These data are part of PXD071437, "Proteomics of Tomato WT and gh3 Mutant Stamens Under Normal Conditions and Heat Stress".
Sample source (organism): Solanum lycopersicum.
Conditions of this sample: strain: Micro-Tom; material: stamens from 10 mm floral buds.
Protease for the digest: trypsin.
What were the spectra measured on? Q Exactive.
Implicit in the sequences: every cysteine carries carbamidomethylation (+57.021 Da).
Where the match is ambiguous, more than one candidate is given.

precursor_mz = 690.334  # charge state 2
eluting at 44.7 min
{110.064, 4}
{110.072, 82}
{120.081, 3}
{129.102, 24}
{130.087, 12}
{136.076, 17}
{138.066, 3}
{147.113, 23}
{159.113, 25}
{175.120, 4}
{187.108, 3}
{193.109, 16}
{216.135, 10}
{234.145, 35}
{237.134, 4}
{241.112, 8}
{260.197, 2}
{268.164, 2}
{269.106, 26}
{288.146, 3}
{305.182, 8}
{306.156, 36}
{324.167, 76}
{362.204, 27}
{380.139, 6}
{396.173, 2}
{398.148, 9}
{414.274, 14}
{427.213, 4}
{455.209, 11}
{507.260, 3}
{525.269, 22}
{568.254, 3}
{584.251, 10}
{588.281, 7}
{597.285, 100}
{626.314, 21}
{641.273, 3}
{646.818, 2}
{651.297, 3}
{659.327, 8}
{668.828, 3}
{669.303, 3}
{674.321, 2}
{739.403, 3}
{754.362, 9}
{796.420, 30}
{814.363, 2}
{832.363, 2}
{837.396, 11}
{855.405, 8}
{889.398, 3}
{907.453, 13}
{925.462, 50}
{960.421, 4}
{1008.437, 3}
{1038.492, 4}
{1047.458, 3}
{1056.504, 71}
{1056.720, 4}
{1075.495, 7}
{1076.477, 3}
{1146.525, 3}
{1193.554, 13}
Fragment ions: [(147.11, "y1 +K"), (234.15, "y2 +S"), (305.18, "y3 +A"), (362.20, "y4 +G"), (525.27, "y5 +Y"), (626.31, "y6 +T"), (739.40, "y7 +L"), (796.42, "y8 +G"), (925.46, "y9 +E"), (1056.50, "y10 +M"), (1193.55, "y11 +H"), (597.29, "y11(2+)"), (646.82, "y12(2+) +V"), (187.11, "b2 +SV"), (324.17, "b3 +H"), (455.21, "b4 +M"), (584.25, "b5 +E"), (641.27, "b6 +G"), (754.36, "b7 +L"), (855.41, "b8 +T"), (1075.50, "b10 +YG"), (1146.53, "b11 +A"), (129.10, "y1-18"), (130.09, "y1-17"), (216.14, "y2-18"), (507.26, "y5-18"), (907.45, "y9-18"), (1038.49, "y10-18"), (588.28, "y11-18(2+)"), (306.16, "b3-18"), (837.40, "b8-18"), (159.11, "a2"), (427.21, "a4"), (237.13, "internal-VH"), (241.11, "internal-HM-28"), (269.11, "internal-HM"), (380.14, "internal-HME-18"), (398.15, "internal-HME"), (110.07, "immonium H"), (136.08, "immonium Y")]
Sequences that fit:
  SVHMEGLTYGASK (almost certain)
Elemental formula: C59H94N16O20S; Calculated mass: 1378.6551 Da; Backbone bonds with an ion: 12 of 12; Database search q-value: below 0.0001; Protein: Ripening regulated protein DDTFR10 (DDTFR10, A0A3Q7I245); Protein positions: 168-180; Observed mass: 1378.653 Da; Residues the ladder does not order: none